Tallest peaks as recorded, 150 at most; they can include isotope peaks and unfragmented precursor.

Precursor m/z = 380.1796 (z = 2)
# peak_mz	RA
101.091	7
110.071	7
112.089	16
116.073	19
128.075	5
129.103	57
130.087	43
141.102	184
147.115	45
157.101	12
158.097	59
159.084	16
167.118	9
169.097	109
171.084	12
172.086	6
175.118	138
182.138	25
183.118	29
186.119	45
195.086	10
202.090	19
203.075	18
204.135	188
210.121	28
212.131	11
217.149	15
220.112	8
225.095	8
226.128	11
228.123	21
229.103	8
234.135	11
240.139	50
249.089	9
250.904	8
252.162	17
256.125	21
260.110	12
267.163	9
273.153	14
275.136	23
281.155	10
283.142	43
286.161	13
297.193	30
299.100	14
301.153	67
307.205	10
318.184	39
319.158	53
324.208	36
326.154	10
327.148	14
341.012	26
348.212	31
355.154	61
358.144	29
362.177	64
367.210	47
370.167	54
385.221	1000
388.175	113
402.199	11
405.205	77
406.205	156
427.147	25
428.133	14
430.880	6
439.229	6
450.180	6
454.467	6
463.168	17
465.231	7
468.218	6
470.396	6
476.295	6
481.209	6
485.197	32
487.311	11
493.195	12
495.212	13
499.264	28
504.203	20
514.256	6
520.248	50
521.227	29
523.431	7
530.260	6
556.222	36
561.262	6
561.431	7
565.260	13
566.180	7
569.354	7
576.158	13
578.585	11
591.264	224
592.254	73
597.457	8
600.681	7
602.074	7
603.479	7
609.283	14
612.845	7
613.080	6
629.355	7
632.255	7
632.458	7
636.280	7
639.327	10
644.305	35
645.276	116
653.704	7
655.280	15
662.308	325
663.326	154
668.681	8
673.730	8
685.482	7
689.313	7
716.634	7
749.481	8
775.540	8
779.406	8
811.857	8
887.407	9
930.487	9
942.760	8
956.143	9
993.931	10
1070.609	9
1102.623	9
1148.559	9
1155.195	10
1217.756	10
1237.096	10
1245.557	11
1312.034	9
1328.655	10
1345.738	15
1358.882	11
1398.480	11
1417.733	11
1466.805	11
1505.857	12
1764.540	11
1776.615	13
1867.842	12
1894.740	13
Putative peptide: PAADSNGK, probability 0.99
Modifications: none; Elemental formula: C30H50N10O13; Precursor mass error: -14.8 ppm; Share of listed intensity explained: 36%; Bonds covered: 7 of 7; Measured neutral mass: 758.345 Da; Cleavage: one end was not made by the enzyme
Peak annotations: 147.12 -> y1 +K, 204.14 -> y2 +G, 318.18 -> y3 +N, 405.21 -> y4 +S, 520.25 -> y5 +D, 591.26 -> y6 +A, 662.31 -> y7 +A, 169.10 -> b2 +PA, 240.14 -> b3 +A, 355.15 -> b4 +D, 556.22 -> b6 +SN, 129.10 -> y1-18, 130.09 -> y1-17, 301.15 -> y3-17, 388.18 -> y4-17, 644.31 -> y7-18, 645.28 -> y7-17, 141.10 -> a2, 212.13 -> a3

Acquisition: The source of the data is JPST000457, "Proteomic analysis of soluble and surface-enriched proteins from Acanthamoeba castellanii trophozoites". Conditions of this sample: organism: Acanthamoeba castellanii; material: trophozoite cells; method: SDS-PAGE gel bands, nanoESI LC-MS/MS. Proteolysis was carried out with trypsin.